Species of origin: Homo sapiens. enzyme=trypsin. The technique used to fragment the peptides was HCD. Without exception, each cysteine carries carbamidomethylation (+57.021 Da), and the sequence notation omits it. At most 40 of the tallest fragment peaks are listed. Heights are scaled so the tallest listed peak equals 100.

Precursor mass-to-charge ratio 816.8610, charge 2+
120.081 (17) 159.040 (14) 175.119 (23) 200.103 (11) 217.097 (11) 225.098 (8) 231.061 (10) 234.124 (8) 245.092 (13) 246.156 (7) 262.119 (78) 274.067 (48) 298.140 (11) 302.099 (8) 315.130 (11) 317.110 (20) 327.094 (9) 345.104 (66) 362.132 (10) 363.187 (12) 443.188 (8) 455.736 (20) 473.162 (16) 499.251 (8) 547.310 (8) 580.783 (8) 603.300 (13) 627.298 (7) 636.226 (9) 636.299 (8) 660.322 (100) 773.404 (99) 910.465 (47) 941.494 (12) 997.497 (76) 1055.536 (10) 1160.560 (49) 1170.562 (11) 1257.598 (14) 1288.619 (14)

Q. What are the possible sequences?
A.
1) [Carbamyl]-DDAQYSHLGGNWAR, probability 0.99

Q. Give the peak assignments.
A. 159.04 = b1, 175.12 = y1, 200.10 = AQ internal, 225.10 = SH internal, 246.16 = y2, 274.07 = b2, 315.13 = DAQ internal, 317.11 = a3, 327.09 = b3-18, 345.10 = b3, 455.74 = y8(2+), 473.16 = b4, 499.25 = y9(2+), 580.78 = y10(2+), 603.30 = y5, 636.23 = b5, 636.30 = y11-17(2+), 660.32 = y6, 773.40 = y7, 910.47 = y8, 997.50 = y9, 1160.56 = y10, 1288.62 = y11

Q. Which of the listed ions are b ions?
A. b1, b2, b3, b4 and b5.

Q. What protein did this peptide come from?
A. T-cell surface glycoprotein CD3 delta chain (CD3D, P04234), residues 156 to 169.